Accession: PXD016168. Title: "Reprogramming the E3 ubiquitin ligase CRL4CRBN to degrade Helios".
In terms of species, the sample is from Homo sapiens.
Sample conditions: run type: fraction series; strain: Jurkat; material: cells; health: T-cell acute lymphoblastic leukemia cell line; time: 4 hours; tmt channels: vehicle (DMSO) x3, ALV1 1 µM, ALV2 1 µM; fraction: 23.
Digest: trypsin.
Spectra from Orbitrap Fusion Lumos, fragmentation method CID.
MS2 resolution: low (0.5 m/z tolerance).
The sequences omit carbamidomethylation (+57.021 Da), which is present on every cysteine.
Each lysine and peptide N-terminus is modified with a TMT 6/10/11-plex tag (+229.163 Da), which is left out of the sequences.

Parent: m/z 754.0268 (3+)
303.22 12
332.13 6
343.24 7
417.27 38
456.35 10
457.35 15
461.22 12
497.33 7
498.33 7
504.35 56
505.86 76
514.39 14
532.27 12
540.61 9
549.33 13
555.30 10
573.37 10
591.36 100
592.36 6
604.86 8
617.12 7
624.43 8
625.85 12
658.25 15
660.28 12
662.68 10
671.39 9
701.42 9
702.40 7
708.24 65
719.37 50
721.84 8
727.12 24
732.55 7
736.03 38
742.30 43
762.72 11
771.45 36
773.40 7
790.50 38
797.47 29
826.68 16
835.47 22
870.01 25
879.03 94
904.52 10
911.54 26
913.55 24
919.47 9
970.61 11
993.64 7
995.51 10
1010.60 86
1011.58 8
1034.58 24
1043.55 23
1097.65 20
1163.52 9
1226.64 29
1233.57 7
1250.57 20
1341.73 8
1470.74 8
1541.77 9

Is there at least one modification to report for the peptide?
Negative.

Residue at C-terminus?
Arginine, i.e. R.

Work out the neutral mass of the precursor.
Subtract 1.00728 from the m/z and multiply the result by 3: 2259.059 Da.

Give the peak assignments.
[(591.36, "y5"), (879.03, "b15 2+"), (1010.60, "b8"), (505.86, "b8 2+"), (504.35, "y4"), (719.37, "y6"), (417.27, "y3"), (790.50, "y7"), (736.03, "b12 2+"), (771.45, "b13 2+"), (1226.64, "b10"), (797.47, "b6"), (911.54, "b7"), (870.01, "b15-H2O 2+"), (727.12, "b12-H2O 2+"), (1034.58, "y9 or b18-H2O 2+"), (913.55, "b16-H2O 2+"), (1043.55, "b18 2+"), (835.47, "b14 2+"), (1250.57, "y11"), (1097.65, "b9"), (826.68, "b14-H2O 2+"), (457.35, "b2"), (514.39, "b3"), (549.33, "b9 2+"), (625.85, "y11 2+"), (303.22, "y2"), (970.61, "b17-H2O 2+"), (573.37, "y5-H2O or y10-H2O 2+"), (456.35, "b7 2+"), (1541.77, "b13"), (671.39, "b11 2+"), (919.47, "y8"), (1163.52, "y10"), (701.42, "y6-H2O"), (540.61, "b9-H2O 2+"), (604.86, "b10-H2O 2+"), (1011.58, "b8 13C"), (1470.74, "b12"), (1341.73, "b11"), (497.33, "b3-NH3"), (773.40, "y7-NH3"), (732.55, "y13 2+"), (993.64, "b8-NH3"), (1233.57, "y11-NH3"), (343.24, "b1"), (592.36, "y5 13C")]

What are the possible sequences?
LNGPGENVSEDEAQSSNQR
ID confidence: confident

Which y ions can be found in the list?
y2, y3, y4, y5, y6, y7, y8, y10, y11 and y13.

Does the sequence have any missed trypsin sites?
No, none.

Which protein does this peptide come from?
La-related protein 1B (LARP1B, Q659C4), residues 52 to 70.